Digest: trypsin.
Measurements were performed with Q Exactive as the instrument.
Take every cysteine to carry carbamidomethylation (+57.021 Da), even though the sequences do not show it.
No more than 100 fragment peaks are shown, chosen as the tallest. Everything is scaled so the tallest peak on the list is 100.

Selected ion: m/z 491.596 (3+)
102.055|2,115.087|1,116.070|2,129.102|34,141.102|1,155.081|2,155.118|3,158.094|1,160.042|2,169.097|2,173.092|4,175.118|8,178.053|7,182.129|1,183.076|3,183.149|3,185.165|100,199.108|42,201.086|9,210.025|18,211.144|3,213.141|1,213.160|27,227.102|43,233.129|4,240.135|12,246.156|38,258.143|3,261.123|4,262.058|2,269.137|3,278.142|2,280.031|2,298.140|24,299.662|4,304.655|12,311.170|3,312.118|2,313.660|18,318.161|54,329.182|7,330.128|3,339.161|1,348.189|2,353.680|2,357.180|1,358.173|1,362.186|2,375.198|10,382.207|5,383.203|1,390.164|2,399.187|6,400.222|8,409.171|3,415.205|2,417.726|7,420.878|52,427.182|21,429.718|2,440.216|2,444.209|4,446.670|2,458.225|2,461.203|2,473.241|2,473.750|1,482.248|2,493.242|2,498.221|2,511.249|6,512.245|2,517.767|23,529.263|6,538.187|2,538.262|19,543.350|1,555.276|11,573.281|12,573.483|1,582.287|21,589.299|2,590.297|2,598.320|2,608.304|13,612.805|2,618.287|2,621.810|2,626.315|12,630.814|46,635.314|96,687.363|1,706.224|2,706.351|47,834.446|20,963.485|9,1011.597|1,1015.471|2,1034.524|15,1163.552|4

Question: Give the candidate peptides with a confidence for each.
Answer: VLPEAEKAPYEAR
P(correct): 0.99

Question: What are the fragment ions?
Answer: a2 (185.17) | y5 (635.31) | y5++ (318.16) | y11+++ (420.88) | y6 (706.35) | y11++ (630.81) | internal PE (227.10) | internal PE-CO (199.11) | y2 (246.16) | b2 (213.16) | internal PEA (298.14) | y9++ (517.77) | y10++ (582.29) | internal PEAE (427.18) | y7 (834.45) | y4 (538.26) | y9 (1034.52) | internal EK-H2O (240.14) | internal PEAEKA (626.32) | y10-H2O++ (573.28) | internal PEAEK (555.28) | y3 (375.20) | y8 (963.49) | internal EA (201.09) | internal AEKA (400.22) | y1 (175.12) | internal AEK (329.18) | y7++ (417.73) | internal EA-CO (173.09) | y4-NH3++ (261.12) | internal LP-CO (183.15) | internal EAE (330.13) | internal LP (211.14) | internal AEK-H2O (311.17) | internal EK (258.14) | internal EA-H2O (183.08) | y8++ (482.25) | internal PYE (390.16) | y11-H2O++ (621.81) | y5-NH3 (618.29) | Imm-E (102.06) | internal EAE-H2O (312.12) | internal EAEK (458.23) | internal AP (169.10) | y8-H2O++ (473.24) | internal APYE (461.20) | y6++ (353.68) | y1-NH3 (158.09) | y3-NH3 (358.17) | internal AP-CO (141.10)